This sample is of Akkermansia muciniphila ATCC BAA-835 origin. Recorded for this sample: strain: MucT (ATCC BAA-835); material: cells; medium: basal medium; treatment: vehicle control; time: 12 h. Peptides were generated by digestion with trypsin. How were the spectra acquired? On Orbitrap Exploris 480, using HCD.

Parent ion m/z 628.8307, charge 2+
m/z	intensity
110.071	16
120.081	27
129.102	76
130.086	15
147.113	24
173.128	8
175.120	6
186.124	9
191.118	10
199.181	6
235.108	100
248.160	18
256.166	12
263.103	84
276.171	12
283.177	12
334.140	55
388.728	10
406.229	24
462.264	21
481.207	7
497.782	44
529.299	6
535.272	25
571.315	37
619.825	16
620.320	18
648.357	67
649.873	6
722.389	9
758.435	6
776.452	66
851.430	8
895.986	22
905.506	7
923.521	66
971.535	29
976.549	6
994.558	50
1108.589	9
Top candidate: DFAFKLEGTTK
Match probability: 0.99
Lower-ranked matches: nothing close
Modifications: none; Molecular formula: C58H89N13O18; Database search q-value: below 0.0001
Peak identities:
m/z 235.108: a(2)
m/z 263.103: b(2)
m/z 129.102: y(1)-H2O
m/z 648.357: y(6)
m/z 776.452: y(7)
m/z 923.521: y(8)
m/z 334.140: b(3)
m/z 994.558: y(9)
m/z 497.782: y(9)^2+
m/z 571.315: y(10)^2+
m/z 120.081: F immonium
m/z 535.272: y(5)
m/z 406.229: y(4)
m/z 147.113: y(1)
m/z 462.264: y(8)^2+
m/z 620.320: precursor-NH3^2+
m/z 248.160: y(2)
m/z 619.825: precursor-H2O^2+
m/z 130.086: y(1)-NH3
m/z 276.171: int(FK)
m/z 388.728: y(7)^2+
m/z 722.389: b(6)
m/z 851.430: b(7)
m/z 905.506: y(8)-H2O
m/z 481.207: b(4)
m/z 976.549: y(9)-H2O
m/z 758.435: y(7)-H2O